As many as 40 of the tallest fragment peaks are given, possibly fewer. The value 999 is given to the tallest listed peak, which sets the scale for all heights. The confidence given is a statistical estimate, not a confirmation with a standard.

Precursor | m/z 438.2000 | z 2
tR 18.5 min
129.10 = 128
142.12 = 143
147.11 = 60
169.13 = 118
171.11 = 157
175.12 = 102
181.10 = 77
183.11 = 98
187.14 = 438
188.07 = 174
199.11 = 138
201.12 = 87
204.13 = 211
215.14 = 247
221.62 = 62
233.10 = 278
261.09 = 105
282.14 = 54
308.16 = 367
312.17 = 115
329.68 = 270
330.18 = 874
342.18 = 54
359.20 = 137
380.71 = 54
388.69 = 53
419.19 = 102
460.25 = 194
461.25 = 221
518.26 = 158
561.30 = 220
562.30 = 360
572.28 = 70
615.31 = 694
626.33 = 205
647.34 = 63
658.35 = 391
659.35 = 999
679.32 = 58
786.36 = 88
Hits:
* MEPVERD	strong
Modified residues: none
Precursor error: -0.0 ppm
Explained intensity: 20%
Backbone bonds with an ion: 3 of 6
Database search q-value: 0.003
From protein: Complement component c3-1 (C3, F8R8R0)
Residues: 157-163
Neutral mass: 874.385 Da
Peptide ends: one end was not made by the enzyme
Explained peaks:
y5: 615.31
y5^2+: 308.16
a2: 233.10
y4: 518.26
b2: 261.09
y3: 419.19

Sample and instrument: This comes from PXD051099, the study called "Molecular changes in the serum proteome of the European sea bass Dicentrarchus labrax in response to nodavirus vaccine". The sample was taken from Dicentrarchus labrax. Sample conditions: material: blood serum. Cleaved with trypsin. Spectra from Orbitrap Exploris 480.